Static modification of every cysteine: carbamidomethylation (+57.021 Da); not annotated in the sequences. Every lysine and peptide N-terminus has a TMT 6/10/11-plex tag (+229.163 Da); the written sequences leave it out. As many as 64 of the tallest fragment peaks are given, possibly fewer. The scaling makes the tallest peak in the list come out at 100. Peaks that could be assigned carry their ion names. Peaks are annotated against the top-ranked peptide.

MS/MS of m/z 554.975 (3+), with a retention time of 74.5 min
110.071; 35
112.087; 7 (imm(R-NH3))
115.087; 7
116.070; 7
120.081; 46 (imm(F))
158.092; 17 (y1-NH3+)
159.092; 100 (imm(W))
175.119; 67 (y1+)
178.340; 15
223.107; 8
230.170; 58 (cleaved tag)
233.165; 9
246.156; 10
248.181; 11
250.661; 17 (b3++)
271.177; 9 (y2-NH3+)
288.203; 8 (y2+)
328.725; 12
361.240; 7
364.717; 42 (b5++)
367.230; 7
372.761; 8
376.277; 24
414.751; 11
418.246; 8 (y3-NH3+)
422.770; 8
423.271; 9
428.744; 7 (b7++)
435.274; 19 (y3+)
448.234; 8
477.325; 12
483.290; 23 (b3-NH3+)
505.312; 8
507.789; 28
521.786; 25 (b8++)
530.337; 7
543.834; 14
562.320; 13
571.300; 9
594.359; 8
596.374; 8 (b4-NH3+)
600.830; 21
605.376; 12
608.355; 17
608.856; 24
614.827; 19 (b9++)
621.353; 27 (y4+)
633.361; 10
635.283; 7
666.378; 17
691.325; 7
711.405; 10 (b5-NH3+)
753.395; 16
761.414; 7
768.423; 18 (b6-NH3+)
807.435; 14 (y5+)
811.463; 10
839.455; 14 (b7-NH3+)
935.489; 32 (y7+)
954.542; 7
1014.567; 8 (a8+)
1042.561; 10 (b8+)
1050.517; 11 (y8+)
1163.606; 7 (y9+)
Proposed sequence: GGRLDGAWWFLR
Confidence: 0.99
Also possible: -
Modified residues: only the fixed ones | Molecular formula: C76[13C]4H116N21[15N]O17 | Bonds covered: 8 of 11 | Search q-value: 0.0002 | Species: Homo sapiens | Measured neutral mass: 1661.903 Da

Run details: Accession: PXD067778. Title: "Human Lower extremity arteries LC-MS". The specimen is from Homo sapiens. The study screens proteins in lower extremity arteries from patients with type 2 diabetes and from non-diabetic controls to find therapeutic targets for diabetic vascular complications. Three diabetic and three control artery samples, obtained at amputation, were labelled with a 6-plex TMT and measured together in repeated injections. Conditions of this sample: material: lower extremity artery. Digest: trypsin. MS instrument: TripleTOF 5600 | fragmentation: HCD.